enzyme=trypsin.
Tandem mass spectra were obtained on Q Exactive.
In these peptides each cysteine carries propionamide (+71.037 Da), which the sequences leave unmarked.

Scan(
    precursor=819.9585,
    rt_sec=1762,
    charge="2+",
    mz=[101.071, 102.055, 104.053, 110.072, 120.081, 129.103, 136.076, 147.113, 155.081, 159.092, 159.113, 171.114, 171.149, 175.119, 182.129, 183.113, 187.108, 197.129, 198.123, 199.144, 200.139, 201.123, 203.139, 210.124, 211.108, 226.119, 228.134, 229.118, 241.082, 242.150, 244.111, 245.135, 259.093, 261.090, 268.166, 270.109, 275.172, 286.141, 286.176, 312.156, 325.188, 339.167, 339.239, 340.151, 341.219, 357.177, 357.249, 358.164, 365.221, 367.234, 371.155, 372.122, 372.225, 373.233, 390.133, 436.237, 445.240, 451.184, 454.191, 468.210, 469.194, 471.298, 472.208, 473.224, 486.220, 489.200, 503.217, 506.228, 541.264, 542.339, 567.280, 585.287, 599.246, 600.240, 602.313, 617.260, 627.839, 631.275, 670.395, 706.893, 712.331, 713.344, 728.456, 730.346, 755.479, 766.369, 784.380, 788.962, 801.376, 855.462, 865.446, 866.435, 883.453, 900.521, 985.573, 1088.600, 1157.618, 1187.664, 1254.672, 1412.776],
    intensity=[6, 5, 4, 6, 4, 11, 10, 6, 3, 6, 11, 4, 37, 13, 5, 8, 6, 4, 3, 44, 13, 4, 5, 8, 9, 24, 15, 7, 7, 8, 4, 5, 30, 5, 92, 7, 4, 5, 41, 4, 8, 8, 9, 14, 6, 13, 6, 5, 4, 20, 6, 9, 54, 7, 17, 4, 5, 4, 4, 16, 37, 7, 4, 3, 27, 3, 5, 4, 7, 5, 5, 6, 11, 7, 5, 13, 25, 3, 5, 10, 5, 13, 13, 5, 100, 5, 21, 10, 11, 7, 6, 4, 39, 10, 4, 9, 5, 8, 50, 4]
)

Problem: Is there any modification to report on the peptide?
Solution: Modifications to report: none.

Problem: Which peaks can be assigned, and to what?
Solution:
147.11 y(1) +K
275.17 y(2) +Q
372.23 y(3) +P
471.30 y(4) +V
670.40 y(6) +QA
985.57 y(9) +TTL
1157.62 y(11) +GD
1254.67 y(12) +P
627.84 y(12)(2+)
199.14 b(2) +VV
286.18 b(3) +S
129.10 y(1)-H2O
268.17 b(3)-H2O
367.23 b(4)-H2O
171.15 a(2)
270.11 PGD internal
325.19 VPQ internal
371.16 PGDT internal
472.21 PGDTT internal
585.29 PGDTTL internal
101.07 imm Q

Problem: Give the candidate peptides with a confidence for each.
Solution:
1. VVSVPGDTTLQAVPQK | very high, 99%
Another precursor seems to contribute: KVPQVSTPTLVEVSR (2+), giving y(1) 175.12, y(8) 900.52, y(10) 1088.60, y(11) 1187.66, y(13) 1412.78